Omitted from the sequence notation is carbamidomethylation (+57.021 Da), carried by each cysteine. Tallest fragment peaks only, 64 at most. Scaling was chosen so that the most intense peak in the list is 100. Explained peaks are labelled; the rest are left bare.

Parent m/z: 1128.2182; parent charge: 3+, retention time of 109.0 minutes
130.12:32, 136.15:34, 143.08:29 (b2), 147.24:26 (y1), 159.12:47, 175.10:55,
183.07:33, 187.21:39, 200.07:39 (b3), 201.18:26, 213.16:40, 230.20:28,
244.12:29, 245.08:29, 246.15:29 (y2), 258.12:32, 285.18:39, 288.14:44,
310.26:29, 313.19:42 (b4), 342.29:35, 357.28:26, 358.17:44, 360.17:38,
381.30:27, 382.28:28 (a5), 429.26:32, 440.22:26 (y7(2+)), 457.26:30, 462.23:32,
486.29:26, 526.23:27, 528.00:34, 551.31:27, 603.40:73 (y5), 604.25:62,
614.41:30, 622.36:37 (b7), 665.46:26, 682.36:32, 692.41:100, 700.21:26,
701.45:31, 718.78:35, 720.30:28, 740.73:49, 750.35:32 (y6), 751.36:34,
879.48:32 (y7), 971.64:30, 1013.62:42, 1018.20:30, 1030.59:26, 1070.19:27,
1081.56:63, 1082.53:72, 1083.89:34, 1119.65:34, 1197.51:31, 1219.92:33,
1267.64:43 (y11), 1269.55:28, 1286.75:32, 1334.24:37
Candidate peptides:
1. AAGLPVLSSSEPSSSVDELM[Oxidation]AAAADMEFPLFVK [more likely than not]
2. AAGLPVLSSSEPSSSVDELMAAAADM[Oxidation]EFPLFVK [less likely]
Protein: Pyruvate carboxylase (pca, I7G857) | Residues: 126-158 | Protein's organism: Mycolicibacterium smegmatis

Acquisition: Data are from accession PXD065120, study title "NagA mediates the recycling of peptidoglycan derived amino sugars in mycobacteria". The sample was sourced from Mycolicibacterium smegmatis. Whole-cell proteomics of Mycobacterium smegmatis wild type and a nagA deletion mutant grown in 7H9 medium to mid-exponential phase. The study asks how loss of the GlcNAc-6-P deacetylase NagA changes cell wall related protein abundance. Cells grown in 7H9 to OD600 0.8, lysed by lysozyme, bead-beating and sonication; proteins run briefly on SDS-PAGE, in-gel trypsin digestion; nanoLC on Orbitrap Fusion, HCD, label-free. The sample: material: whole cells; medium: Middlebrook 7H9; time: mid-exponential phase (OD600 0.8); genotype: wild type. Digest: trypsin. The instrument used was Orbitrap Fusion. The fragment scans are low resolution (about ±0.5 m/z).